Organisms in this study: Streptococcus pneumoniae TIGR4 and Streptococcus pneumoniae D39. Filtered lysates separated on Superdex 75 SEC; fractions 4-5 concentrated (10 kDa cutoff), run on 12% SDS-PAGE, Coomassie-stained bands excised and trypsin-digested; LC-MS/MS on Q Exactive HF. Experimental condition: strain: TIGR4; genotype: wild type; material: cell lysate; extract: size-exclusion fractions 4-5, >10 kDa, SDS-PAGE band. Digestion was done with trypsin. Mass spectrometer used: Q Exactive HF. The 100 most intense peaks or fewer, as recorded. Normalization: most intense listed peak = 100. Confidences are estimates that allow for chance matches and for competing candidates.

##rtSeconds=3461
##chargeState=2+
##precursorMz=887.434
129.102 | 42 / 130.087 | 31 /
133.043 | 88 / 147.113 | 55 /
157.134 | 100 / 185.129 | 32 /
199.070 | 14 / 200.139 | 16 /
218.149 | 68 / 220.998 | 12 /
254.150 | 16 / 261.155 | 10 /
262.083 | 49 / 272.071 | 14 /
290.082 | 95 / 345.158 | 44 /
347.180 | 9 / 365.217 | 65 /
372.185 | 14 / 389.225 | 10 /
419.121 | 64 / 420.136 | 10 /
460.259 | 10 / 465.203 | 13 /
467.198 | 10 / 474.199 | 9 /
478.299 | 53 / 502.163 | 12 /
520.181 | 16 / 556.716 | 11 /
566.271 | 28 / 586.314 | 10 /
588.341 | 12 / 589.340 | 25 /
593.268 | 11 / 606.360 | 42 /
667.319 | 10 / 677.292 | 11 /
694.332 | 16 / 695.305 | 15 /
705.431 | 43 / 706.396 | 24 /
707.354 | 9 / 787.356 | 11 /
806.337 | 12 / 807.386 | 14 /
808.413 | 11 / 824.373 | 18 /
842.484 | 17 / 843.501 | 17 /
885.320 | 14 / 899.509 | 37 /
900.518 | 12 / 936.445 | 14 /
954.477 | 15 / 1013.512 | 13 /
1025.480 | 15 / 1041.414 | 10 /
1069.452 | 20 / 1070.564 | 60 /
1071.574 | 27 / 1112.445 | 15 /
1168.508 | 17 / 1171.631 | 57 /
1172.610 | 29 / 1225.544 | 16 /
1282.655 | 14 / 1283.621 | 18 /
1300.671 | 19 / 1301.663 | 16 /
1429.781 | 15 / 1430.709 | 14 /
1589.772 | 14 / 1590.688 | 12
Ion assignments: y1-H2O (129.102), y1-NH3 (130.087), immonium C(cam) (133.043), y1 (147.113), a2 (157.134), b2 (185.129), y2-H2O (200.139), y2 (218.149), internal-C[Carbamidomethyl]E-CO (262.083), internal-C[Carbamidomethyl]E-H2O (272.071), internal-C[Carbamidomethyl]E (290.082), b3 (345.158), y3 (365.217), internal-C[Carbamidomethyl]EE (419.121), internal-QLFA (460.259), b4 (474.199), y4 (478.299), y11++ (586.314), y5-NH3 (589.340), y5 (606.360), y6 (705.431), y7 (842.484), y8 (899.509), y8 isotope (900.518), b10 (1069.452), y10 (1070.564), y10 isotope (1071.574), b11 (1168.508), y11 (1171.631), y12-H2O (1282.655), y12-NH3 (1283.621), y12 (1300.671), y12 isotope (1301.663)
Proposed peptides:
1) AIC[Carbamidomethyl]EETGNGHVQLFAK, near certain
Elemental formula: C76H120N22O25S; Calculated monoisotopic mass: 1772.8516 Da; Share of listed intensity explained: 69%; Bonds covered: 13 of 15; Protein's organism: Streptococcus pneumoniae; Precursor neutral mass: 1772.853 Da; Order not fixed by the main ion series: A1-I2, G7-N8